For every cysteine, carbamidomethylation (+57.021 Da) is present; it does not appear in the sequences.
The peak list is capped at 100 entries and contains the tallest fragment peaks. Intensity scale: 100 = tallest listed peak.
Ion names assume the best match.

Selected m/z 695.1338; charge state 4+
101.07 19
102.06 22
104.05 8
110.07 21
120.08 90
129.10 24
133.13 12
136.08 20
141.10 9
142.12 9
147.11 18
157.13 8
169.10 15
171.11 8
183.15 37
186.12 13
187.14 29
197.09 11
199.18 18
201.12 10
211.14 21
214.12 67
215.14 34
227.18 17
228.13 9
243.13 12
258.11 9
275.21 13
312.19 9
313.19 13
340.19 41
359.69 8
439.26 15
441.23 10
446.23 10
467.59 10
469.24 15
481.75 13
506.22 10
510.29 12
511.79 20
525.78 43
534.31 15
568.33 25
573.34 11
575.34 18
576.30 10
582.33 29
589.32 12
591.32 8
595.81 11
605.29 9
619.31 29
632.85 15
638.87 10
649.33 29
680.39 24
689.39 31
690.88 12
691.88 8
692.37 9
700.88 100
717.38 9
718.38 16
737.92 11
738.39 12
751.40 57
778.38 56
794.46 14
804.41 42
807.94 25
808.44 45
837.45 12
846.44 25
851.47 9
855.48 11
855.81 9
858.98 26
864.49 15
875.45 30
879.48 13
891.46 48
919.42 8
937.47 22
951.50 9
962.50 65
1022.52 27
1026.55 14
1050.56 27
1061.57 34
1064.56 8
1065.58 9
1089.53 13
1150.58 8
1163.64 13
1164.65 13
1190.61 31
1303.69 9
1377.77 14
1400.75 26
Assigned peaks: 147.11 (y1 +K), 275.21 (y2 +K), 534.31 (y4 +MQ), 649.33 (y5 +D), 778.38 (y6 +E), 891.46 (y7 +I), 446.23 (y7^2), 962.50 (y8 +A), 481.75 (y8^2), 1061.57 (y9 +V), 1190.61 (y10 +E), 595.81 (y10^2), 1303.69 (y11 +I), 1400.75 (y12 +P), 700.88 (y12^2), 467.59 (y12^3), 751.40 (y13^2 +T), 807.94 (y14^2 +L), 864.49 (y15^2 +I), 214.12 (b2 +VN), 313.19 (b3 +V), 808.44 (b7), 937.47 (b8 +E), 469.24 (b8^2), 1050.56 (b9 +I), 525.78 (b9^2), 1163.64 (b10 +I), 582.33 (b10^2), 638.87 (b11^2 +L), 1377.77 (b12 +T), 689.39 (b12^2), 737.92 (b13^2 +P), 794.46 (b14^2 +I), 858.98 (b15^2 +E), 129.10 (y1-18), 691.88 (y12-18^2), 692.37 (y12-17^2), 197.09 (b2-17), 680.39 (b12-18^2), 186.12 (a2), 690.88 (p-17^4), 171.11 (internal-VA), 183.15 (internal-PI-28), 187.14 (internal-LT-28), 199.18 (internal-II-28), 201.12 (internal-VT), 211.14 (internal-PI), 215.14 (internal-LT), 227.18 (internal-II), 243.13 (internal-EI), 312.19 (internal-LTP), 340.19 (internal-PIE), 439.26 (internal-PIEV), 441.23 (internal-TPIE), 510.29 (internal-PIEVA), 101.07 (Q immonium), 102.06 (E immonium), 104.05 (M immonium), 110.07 (H immonium), 1164.65 (b10 M+1)
Proposed peptides:
1. VNVTHKEEIILTPIEVAIEDMQKK	very high, 99%
PTMs: none
Formula: C123H209N31O39S
Calculated mass: 2776.5045 Da
Mass error: +0.6 ppm
Intensity explained: 69%
Cleavages seen: 18 of 23
From protein: Dedicator of cytokinesis protein 7 (DOCK7, Q96N67)
Location: 1980-2003
Organism: Homo sapiens
Order taken from the database: V1-N2, T4-E7, M21-Q22

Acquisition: Sample origin: Homo sapiens. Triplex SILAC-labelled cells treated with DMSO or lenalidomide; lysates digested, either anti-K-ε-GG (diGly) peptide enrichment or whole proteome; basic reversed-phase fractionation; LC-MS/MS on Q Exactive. Sample conditions: extract: whole proteome; method: triplex SILAC (light/medium/heavy), basic reversed-phase fractionation, Q Exactive; silac mix: light DMSO, medium lenalidomide 1 uM, heavy lenalidomide 10 uM; fraction: 11. Cleaved with trypsin. Fragmented using HCD.